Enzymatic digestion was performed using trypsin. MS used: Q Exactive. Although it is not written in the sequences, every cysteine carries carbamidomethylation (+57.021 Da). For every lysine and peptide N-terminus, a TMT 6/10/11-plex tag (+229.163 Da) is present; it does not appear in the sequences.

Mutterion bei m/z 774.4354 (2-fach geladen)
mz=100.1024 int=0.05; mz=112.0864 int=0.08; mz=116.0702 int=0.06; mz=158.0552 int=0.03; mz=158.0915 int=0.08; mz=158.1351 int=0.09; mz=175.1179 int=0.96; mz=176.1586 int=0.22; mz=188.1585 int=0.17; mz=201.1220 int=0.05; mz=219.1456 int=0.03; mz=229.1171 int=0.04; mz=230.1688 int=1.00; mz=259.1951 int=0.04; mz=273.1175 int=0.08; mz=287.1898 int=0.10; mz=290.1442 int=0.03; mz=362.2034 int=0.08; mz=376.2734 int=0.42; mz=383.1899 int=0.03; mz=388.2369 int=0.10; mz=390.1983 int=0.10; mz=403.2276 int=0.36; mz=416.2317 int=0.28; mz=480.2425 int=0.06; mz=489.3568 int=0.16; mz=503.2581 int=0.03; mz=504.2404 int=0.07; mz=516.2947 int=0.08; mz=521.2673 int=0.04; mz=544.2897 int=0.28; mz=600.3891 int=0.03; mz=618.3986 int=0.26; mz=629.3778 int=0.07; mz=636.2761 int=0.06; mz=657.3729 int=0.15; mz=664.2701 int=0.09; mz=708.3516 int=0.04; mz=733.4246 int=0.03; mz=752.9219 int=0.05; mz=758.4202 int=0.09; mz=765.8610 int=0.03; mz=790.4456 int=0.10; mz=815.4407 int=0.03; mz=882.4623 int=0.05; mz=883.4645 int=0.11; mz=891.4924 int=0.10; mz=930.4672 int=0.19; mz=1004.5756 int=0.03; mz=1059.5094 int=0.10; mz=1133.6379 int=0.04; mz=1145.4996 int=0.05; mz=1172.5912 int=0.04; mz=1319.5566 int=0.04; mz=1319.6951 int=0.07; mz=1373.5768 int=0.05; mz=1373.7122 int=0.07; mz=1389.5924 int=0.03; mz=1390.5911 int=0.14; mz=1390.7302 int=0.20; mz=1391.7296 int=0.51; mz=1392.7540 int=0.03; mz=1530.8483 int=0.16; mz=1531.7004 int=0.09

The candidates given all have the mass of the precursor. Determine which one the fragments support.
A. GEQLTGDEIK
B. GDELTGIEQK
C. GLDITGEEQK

Select A (GEQLTGDEIK). Counting the matched b and y ions gives 16 for A, 3 for B and 3 for C.

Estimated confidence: 99%
Fragment matches: {"whole tag": 230.1688, "a1": 259.1951, "b1": 287.1898, "y1": 376.2734, "a2": 388.2369, "b2": 416.2317, "y2": 489.3568, "a3": 516.2947, "b3": 544.2897, "y3-H2O": 600.3891, "y3": 618.3986, "a4": 629.3778, "b4": 657.3729, "y4": 733.4246, "b5": 758.4202, "y5": 790.4456, "b6": 815.4407, "y6": 891.4924, "b7": 930.4672, "y7": 1004.5756, "b8": 1059.5094, "b9": 1172.5912}